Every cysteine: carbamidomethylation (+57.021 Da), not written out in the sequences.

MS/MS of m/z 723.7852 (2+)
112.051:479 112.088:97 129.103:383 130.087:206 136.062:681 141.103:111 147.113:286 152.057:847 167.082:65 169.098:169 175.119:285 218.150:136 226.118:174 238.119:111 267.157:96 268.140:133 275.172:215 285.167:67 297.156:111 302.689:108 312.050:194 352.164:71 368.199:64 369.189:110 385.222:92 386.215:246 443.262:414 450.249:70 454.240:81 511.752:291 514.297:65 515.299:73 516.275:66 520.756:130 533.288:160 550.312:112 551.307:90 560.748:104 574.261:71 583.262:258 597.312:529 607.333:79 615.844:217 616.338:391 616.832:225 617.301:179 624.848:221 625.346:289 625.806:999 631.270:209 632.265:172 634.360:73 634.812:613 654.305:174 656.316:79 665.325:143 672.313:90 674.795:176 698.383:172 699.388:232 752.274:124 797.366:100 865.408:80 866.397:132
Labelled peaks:
175.119 → y1 +R
386.215 → y3 +PN
597.312 → y5 +PN
385.222 → b3 +IDR
369.189 → y3-NH3
797.366 → y7-H3PO4
560.748 → y9-H3PO4++
368.199 → b3-NH3
454.240 → b4-H3PO4
752.274 → b6-H3PO4
674.795 → precursor-H3PO4++
112.088 → imm. R-NH3
Assignment: IDRS(ph)MS(ph)PNPNR - very likely, 90%
Modifications: phosphorylation on S4 and phosphorylation on S6 | Formula: C51H89N19O24P2S | Theoretical neutral mass: 1445.5524 Da | Mass error: +2.4 ppm | Matched intensity: 15% | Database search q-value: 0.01 | Source protein: Altered inheritance of mitochondria protein 21 (NCU04757, Q7S696) | Protein positions: 35-45 | Taxon: Neurospora crassa | Measured neutral mass: 1445.556 Da

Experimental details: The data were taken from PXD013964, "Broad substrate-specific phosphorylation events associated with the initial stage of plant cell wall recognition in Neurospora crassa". Derived from Neurospora crassa. Recorded for this sample: strain: FGSC 2489; genotype: wild type; medium: Vogel's salts, pre-grown on 2% sucrose; treatment: D-glucose; dose: 2 mM; time: 2 minute; extract: IMAC phosphopeptide enrichment. Proteins were proteolysed with trypsin. Spectrometer: Q Exactive.